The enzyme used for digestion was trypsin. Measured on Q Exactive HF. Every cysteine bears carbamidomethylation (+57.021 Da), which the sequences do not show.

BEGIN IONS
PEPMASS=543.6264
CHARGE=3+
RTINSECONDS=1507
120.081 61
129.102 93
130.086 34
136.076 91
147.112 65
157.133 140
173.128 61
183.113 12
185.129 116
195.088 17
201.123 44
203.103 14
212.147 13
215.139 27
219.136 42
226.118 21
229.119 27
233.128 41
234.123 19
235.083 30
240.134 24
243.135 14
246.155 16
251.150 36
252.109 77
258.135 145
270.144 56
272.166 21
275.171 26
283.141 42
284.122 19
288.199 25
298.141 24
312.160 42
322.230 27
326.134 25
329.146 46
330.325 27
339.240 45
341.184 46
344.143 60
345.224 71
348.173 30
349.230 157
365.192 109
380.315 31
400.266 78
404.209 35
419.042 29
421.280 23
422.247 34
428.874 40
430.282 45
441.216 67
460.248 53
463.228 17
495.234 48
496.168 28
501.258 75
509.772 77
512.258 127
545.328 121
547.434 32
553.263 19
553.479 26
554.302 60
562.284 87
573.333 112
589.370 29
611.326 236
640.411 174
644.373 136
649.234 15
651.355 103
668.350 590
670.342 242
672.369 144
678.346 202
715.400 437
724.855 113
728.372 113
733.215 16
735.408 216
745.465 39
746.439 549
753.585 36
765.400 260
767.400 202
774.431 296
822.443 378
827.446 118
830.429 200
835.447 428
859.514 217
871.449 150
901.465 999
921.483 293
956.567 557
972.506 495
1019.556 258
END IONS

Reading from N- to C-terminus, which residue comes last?
Arginine (R)

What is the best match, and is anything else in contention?
NHLFVPGPVNIHER
Confidence in the match: 0.99
Lower-ranked matches: none

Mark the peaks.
[(441.22, "y3"), (554.30, "y4"), (668.35, "y5"), (921.48, "y8"), (509.77, "y9^2"), (252.11, "b2"), (365.19, "b3"), (512.26, "b4"), (611.33, "b5"), (765.40, "b7"), (501.26, "y9-NH3^2"), (235.08, "b2-NH3"), (495.23, "b4-NH3"), (120.08, "imm(F)")]
Probably mixed in: IAADAALDAVR, charge 2, m/z 543.30; its peaks: b2 185.13, y3 345.22, y4 460.25, y5 573.33, y6 644.37, y8 830.43, y9 901.47, y10 972.51